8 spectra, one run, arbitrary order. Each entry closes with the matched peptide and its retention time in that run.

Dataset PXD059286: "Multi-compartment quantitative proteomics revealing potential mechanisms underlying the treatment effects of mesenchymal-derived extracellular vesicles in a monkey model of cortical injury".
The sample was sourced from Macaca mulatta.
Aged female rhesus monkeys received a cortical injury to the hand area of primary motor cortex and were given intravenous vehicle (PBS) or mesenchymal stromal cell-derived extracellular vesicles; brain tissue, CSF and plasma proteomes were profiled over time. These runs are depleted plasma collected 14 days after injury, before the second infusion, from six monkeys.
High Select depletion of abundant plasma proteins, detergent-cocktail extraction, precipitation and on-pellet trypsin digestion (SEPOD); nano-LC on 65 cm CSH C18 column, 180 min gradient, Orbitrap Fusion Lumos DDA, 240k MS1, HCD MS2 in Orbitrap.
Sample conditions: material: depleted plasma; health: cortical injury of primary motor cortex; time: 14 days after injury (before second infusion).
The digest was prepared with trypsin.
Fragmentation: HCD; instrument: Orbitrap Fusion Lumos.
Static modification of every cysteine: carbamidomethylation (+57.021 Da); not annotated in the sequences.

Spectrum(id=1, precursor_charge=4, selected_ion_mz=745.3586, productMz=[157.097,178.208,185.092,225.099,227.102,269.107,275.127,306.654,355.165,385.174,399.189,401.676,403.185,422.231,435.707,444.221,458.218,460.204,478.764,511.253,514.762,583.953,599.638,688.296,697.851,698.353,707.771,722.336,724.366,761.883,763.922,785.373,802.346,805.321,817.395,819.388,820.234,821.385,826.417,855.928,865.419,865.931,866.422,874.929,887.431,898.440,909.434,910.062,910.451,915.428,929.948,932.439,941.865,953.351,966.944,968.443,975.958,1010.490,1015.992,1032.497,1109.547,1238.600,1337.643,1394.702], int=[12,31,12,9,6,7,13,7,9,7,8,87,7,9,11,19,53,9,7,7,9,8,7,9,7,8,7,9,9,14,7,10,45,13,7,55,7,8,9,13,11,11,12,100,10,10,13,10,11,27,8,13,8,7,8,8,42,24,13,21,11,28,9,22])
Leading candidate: HHQGPMNLLSDPEQGVEVTGQYEREK (firm)
Annotated peaks: 157.097 is int GV, 227.102 is int PE, 275.127 is b2+, 355.165 is int PEQ, 385.174 is b3-H2O+, 401.676 is b7++, 403.185 is b3+, 458.218 is b8++, 460.204 is b4+, 511.253 is int PEQGV, 514.762 is b9++, 688.296 is b6+, 697.851 is y12++, 698.353 is y12++ iso1, 724.366 is y5+, 761.883 is y13++, 802.346 is b7+, 817.395 is y14-H2O++, 821.385 is b15++, 865.931 is y15-H2O++, 866.422 is y15-NH3++, 874.929 is y15++, 887.431 is a8+, 909.434 is y7+, 915.428 is b8+, 932.439 is y16++, 966.944 is y17-H2O++, 975.958 is y17++, 1010.490 is y8+, 1032.497 is y18++, 1109.547 is y9+, 1238.600 is y10+, 1394.702 is y12+
Eluted at 64.6 min

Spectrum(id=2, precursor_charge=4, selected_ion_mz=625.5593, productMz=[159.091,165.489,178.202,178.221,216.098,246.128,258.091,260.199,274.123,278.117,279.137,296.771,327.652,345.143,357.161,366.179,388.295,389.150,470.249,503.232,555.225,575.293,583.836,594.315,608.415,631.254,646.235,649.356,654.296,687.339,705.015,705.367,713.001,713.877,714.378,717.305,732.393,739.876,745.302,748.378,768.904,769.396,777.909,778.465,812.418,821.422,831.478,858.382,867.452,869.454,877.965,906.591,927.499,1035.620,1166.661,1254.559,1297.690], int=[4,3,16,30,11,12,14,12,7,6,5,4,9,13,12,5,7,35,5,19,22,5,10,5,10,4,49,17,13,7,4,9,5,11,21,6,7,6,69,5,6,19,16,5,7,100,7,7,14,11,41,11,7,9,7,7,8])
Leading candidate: CLDPCVISQEMMEKYNIKLK (firm)
Annotated peaks: 216.098 is int SQ, 246.128 is a2+, 258.091 is int PC, 260.199 is y2+, 274.123 is b2+, 345.143 is int SQE, 357.161 is int PCV, 388.295 is y3+, 389.150 is b3+, 583.836 is y9++, 646.235 is b5+, 649.356 is y10++, 705.367 is y11-NH3++, 713.877 is y11++, 717.305 is a6+, 745.302 is b6+, 768.904 is y12-H2O++, 769.396 is y12-NH3++, 777.909 is y12++, 812.418 is y13-H2O++, 821.422 is y13++, 858.382 is b7+, 869.454 is y14-NH3++, 877.965 is y14++, 927.499 is y15++, 1035.620 is y8+, 1166.661 is y9+
Eluted at 115.6 min

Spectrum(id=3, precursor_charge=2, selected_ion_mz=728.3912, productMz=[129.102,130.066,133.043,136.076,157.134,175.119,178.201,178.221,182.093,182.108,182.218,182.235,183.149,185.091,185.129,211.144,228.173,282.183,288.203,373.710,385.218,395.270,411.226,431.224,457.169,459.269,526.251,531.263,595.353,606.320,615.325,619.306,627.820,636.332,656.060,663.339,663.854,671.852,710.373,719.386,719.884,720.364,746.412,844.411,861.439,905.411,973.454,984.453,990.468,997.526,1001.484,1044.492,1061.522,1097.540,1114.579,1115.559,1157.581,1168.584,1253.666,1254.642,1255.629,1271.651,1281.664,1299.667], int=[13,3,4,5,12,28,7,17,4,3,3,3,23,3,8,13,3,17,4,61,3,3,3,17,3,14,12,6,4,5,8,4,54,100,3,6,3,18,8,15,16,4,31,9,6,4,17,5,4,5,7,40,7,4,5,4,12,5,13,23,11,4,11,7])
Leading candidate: LAPLAEDMRGNLR (firm)
Annotated peaks: 157.134 is a2+, 175.119 is y1+, 183.149 is int PL-CO, 185.129 is b2+, 211.144 is int PL, 282.183 is b3+, 288.203 is y2+, 373.710 is y6++, 385.218 is y3-NH3+, 395.270 is b4+, 411.226 is int PLAE, 431.224 is y7++, 459.269 is y4+, 526.251 is int PLAED, 531.263 is y9++, 595.353 is b6+, 627.820 is y11-NH3++, 636.332 is y11++, 663.339 is y12-NH3++, 671.852 is y12++, 710.373 is b7+, 719.386 is precursor-H2O++, 719.884 is precursor-NH3++, 746.412 is y6+, 844.411 is y7-NH3+, 861.439 is y7+, 973.454 is y8-NH3+, 997.526 is b9+, 1044.492 is y9-NH3+, 1061.522 is y9+, 1157.581 is y10-NH3+, 1168.584 is b11+, 1253.666 is a12+, 1254.642 is y11-NH3+, 1271.651 is y11+, 1281.664 is b12+
Eluted at 61.3 min

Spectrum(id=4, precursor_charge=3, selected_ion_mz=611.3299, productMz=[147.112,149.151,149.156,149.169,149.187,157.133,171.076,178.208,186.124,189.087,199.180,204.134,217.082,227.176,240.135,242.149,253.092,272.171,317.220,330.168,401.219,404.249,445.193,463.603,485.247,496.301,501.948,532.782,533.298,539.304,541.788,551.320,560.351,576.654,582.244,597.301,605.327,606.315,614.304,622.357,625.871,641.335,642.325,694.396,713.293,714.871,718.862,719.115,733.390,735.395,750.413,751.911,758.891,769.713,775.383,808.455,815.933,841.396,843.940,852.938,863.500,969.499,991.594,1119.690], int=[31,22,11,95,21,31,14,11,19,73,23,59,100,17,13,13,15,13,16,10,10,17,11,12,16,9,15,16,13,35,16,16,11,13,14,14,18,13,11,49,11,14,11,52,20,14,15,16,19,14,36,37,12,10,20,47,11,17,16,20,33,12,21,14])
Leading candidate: SELDHMKKLQAFSLGK (firm)
Annotated peaks: 147.112 is y1+, 186.124 is y2-H2O+, 189.087 is a2+, 204.134 is y2+, 217.082 is b2+, 242.149 is int LQ, 253.092 is int DH, 317.220 is y3+, 330.168 is b3+, 404.249 is y4+, 445.193 is b4+, 485.247 is b8++, 496.301 is y9++, 532.782 is b9-H2O++, 539.304 is y14+++, 541.788 is b9++, 551.320 is y5+, 560.351 is y10++, 582.244 is b5+, 597.301 is b10-NH3++, 605.327 is precursor-H2O+++, 622.357 is y6+, 625.871 is y11++, 641.335 is b11++, 694.396 is y12++, 713.293 is b6+, 714.871 is b12++, 733.390 is y7-NH3+, 750.413 is y7+, 751.911 is y13++, 808.455 is y14++, 841.396 is b7+, 863.500 is y8+, 969.499 is b8+, 991.594 is y9+, 1119.690 is y10+
Eluted at 63.1 min

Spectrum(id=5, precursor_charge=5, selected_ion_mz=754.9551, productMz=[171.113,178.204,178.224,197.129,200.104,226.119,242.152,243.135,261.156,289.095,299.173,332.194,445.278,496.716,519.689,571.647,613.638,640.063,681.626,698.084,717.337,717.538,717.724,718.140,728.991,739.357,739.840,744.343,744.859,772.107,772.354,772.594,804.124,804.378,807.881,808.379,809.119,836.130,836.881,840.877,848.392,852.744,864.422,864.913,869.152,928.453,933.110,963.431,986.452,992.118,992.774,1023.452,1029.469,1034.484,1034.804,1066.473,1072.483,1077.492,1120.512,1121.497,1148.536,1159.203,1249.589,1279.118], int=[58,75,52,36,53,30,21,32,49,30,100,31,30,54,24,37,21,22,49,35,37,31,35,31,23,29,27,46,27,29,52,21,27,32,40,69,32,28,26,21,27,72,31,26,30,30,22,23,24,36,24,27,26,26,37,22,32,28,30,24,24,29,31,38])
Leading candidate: VAQLEEQCQEPCKDTVQIHDITGKDCQDIANK (firm)
Annotated peaks: 171.113 is b2+, 261.156 is y2+, 299.173 is b3+, 332.194 is y3+, 445.278 is y4+, 739.357 is y13++, 807.881 is y14++, 808.379 is y14++ iso1, 848.392 is y7+, 852.744 is y22+++, 864.422 is y15++, 928.453 is y16++, 963.431 is y8+, 1034.484 is y26+++, 1077.492 is y27+++, 1120.512 is y28+++, 1148.536 is y10+, 1249.589 is y11+
Eluted at 56.7 min

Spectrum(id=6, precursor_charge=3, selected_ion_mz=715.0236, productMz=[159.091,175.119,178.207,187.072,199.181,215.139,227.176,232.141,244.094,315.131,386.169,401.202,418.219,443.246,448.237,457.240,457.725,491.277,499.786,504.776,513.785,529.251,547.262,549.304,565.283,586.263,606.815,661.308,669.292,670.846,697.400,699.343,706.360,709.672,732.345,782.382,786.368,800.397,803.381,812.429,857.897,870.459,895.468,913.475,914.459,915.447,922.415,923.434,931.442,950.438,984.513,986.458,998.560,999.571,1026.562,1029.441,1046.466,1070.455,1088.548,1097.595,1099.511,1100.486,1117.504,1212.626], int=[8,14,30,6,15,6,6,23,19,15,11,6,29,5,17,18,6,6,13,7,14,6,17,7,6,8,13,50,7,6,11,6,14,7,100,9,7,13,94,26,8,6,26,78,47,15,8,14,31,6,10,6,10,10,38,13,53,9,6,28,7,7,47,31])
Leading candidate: LLGRGAEDTLADQAANEWGR (firm)
Annotated peaks: 159.091 is W immonium, 175.119 is y1+, 187.072 is int AD, 199.181 is a2+, 215.139 is int TL, 227.176 is b2+, 232.141 is y2+, 244.094 is int DQ, 315.131 is int ADQ, 386.169 is int ADQA, 401.202 is int DTLA, 418.219 is y3+, 448.237 is b9-H2O++, 457.240 is b9++, 504.776 is b10-H2O++, 513.785 is b10++, 529.251 is y4-H2O+, 547.262 is y4+, 549.304 is b11++, 606.815 is b12++, 661.308 is y5+, 670.846 is b13++, 697.400 is b7+, 706.360 is b14++, 732.345 is y6+, 803.381 is y7+, 812.429 is b8+, 895.468 is b9-H2O+, 913.475 is b9+, 931.442 is y8+, 950.438 is y18-NH3++, 998.560 is a10+, 999.571 is a10+ iso1, 1026.562 is b10+, 1029.441 is y9-NH3+, 1046.466 is y9+, 1097.595 is b11+, 1100.486 is y10-NH3+, 1117.504 is y10+, 1212.626 is b12+
Eluted at 77.2 min

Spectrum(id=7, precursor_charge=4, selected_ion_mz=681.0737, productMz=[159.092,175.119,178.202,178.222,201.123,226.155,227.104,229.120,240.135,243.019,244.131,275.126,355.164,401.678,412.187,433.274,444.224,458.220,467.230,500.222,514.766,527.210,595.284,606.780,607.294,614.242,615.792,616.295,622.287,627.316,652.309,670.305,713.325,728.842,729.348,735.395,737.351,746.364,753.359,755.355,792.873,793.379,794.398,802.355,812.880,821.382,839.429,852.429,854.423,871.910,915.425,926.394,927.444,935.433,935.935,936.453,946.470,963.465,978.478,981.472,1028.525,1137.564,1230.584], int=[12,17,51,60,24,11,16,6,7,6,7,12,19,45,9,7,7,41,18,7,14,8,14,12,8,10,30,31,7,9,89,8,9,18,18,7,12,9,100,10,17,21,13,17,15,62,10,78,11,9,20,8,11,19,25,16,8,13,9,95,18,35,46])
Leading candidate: HHQGPMNLLSDPEQGVEVTGQYER (firm)
Annotated peaks: 175.119 is y1+, 201.123 is int LS, 227.104 is int PE, 229.120 is int VE, 275.126 is b2+, 355.164 is int PEQ, 401.678 is b7++, 412.187 is int PEQG, 458.220 is b8++, 467.230 is y3+, 514.766 is b9++, 595.284 is y4+, 615.792 is b11++, 616.295 is b11++ iso1, 652.309 is y5+, 728.842 is b13++, 729.348 is b13++ iso1, 737.351 is y13-H2O++, 746.364 is y13++, 753.359 is y6+, 792.873 is b14++, 793.379 is b14++ iso1, 802.355 is b7+, 821.382 is b15++, 852.429 is y7+, 915.425 is b8+, 935.433 is b17++, 935.935 is b17++ iso1, 963.465 is y8-H2O+, 981.472 is y8+, 1028.525 is b9+, 1137.564 is y10+, 1230.584 is b11+
Eluted at 78.0 min

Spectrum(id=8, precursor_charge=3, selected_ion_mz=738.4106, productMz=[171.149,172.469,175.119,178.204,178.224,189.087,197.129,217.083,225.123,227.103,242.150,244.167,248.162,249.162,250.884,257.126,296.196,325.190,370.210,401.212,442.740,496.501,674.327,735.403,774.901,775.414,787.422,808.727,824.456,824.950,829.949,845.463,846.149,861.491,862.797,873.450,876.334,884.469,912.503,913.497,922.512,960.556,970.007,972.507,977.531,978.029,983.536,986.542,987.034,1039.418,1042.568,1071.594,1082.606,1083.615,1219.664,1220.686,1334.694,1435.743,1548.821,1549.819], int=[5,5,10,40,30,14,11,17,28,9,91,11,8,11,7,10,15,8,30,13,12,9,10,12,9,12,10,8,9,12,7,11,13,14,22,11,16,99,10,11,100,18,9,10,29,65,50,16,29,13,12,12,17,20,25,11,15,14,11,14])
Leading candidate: LQQPVVLTDHVVPLCLPER (firm)
Annotated peaks: 175.119 is y1+, 189.087 is int TD-CO, 197.129 is int PV, 217.083 is int TD, 225.123 is b2-NH3+, 227.103 is int PE, 242.150 is b2+, 257.126 is int QQ, 296.196 is int PVV, 325.190 is int QPV, 370.210 is b3+, 401.212 is y3+, 442.740 is y7++, 674.327 is y5+, 787.422 is y6+, 824.456 is y14++, 884.469 is y7+, 913.497 is y16-H2O++, 922.512 is y16++, 977.531 is b9-NH3+, 978.029 is y17-NH3++, 983.536 is y8+, 986.542 is y17++, 1082.606 is y9+, 1083.615 is y9+ iso1, 1219.664 is y10+, 1334.694 is y11+, 1435.743 is y12+, 1548.821 is y13+, 1549.819 is y13+ iso1
Eluted at 115.2 min